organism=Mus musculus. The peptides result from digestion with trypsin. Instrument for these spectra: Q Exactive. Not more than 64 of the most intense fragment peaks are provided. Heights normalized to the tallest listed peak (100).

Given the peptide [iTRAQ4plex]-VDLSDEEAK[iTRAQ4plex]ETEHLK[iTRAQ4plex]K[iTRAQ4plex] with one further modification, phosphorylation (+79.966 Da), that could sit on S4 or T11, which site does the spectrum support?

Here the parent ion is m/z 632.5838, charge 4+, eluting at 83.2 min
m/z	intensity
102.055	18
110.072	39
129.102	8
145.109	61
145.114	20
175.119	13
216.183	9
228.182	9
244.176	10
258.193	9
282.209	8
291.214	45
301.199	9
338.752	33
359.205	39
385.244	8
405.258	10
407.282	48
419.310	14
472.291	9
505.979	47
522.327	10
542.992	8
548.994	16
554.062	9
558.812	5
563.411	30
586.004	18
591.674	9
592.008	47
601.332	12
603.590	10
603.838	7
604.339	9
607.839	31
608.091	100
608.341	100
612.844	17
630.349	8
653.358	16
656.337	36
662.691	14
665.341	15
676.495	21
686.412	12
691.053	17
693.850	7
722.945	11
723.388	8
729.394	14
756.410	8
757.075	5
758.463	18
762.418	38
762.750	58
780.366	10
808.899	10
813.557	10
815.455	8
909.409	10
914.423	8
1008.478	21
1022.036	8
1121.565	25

Compatible with y9+++ at 505.979, y11+++ at 592.008 and y9++ at 758.463: S4. Not compatible: T11. The modification is placed on S4, which gives [iTRAQ4plex]-VDLS[Phospho]DEEAK[iTRAQ4plex]ETEHLK[iTRAQ4plex]K[iTRAQ4plex].

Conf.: secure, 99%
Fragment matches: 102.055 Imm-E, 110.072 Imm-H, 145.109 cleaved tag, 216.183 a1, 244.176 b1, 282.209 y2++, 291.214 y1, 338.752 y3++, 359.205 b2, 407.282 y4++, 472.291 b3, 505.979 y9+++, 522.327 y6++, 548.994 y10+++, 563.411 y2, 592.008 y11+++, 608.091 parent-H3PO4++++, 608.341 parent-H3PO4++++ iso1, 630.349 y12+++, 656.337 b5-H3PO4, 676.495 y3, 693.850 b10-H3PO4++, 722.945 y8++, 758.463 y9++, 808.899 b12-H3PO4++, 813.557 y4, 914.423 b7-H3PO4